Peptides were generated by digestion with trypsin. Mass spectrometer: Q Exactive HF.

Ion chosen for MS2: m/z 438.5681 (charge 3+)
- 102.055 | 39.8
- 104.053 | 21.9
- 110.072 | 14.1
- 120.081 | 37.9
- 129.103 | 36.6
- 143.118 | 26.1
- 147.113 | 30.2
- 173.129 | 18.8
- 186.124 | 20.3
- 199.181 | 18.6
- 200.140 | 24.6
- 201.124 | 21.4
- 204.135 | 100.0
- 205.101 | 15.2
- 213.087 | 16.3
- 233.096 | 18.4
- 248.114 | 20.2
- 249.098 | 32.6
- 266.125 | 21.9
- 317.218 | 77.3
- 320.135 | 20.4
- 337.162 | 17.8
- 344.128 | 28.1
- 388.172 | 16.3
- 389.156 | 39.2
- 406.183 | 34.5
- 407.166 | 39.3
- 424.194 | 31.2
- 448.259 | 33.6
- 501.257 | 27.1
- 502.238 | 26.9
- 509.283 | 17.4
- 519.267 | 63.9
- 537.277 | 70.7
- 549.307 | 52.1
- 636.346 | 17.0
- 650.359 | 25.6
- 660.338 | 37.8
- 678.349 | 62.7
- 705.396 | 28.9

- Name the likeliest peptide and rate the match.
  QHASLVETMLGK (prob. 99%)

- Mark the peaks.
  * 102.055 = immonium E
* 104.053 = immonium M
* 110.072 = immonium H
* 129.103 = y1-H2O
* 147.113 = y1
* 173.129 = internal SL-CO
* 186.124 = y2-H2O
* 201.124 = internal SL
* 204.135 = y2
* 205.101 = internal TM-CO
* 233.096 = internal TM
* 248.114 = b2-H2O
* 249.098 = b2-NH3
* 266.125 = b2
* 317.218 = y3
* 320.135 = b3-NH3
* 337.162 = b3
* 406.183 = b4-H2O
* 407.166 = b4-NH3
* 424.194 = b4
* 448.259 = y4
* 509.283 = a5
* 519.267 = b5-H2O
* 537.277 = b5
* 549.307 = y5
* 636.346 = b6
* 660.338 = y6-H2O
* 678.349 = y6

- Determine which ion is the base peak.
  What appears at m/z 204.135 is y2, namely the last 2 residues (GK), charge 1+.

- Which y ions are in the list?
  y1, y2, y3, y4, y5 and y6.